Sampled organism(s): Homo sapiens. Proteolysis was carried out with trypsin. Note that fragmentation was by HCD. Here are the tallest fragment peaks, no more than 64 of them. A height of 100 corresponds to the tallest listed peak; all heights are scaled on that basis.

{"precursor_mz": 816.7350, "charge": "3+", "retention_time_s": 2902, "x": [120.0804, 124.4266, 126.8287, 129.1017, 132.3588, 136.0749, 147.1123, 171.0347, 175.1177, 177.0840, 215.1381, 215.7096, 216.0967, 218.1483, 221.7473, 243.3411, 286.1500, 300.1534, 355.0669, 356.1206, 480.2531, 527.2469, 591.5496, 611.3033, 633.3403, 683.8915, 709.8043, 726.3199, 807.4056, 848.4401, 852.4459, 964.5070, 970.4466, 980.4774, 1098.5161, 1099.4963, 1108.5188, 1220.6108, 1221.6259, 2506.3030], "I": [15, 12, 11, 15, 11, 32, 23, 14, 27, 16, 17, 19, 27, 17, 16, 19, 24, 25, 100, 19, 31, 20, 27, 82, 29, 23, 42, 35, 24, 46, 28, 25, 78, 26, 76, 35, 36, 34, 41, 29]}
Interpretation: REPQVNQQQLQQLMDMGFTR selected as M+1
Confidence: good
Mods: none
Chemical formula: C102H167N33O33S2
Explained intensity: 35%
Bond coverage: 9 of 19
Protein: E3 ubiquitin-protein ligase HUWE1 (HUWE1, Q7Z6Z7)
Residues: 1313-1332
Matched peaks: 120.0804 = imm(F) | 175.1177 = y1 | 286.1500 = b2 | 480.2531 = y4 | 611.3033 = y5 | 726.3199 = y6 | 970.4466 = y8 | 980.4774 = b8 | 1098.5161 = y9 | 1221.6259 = b10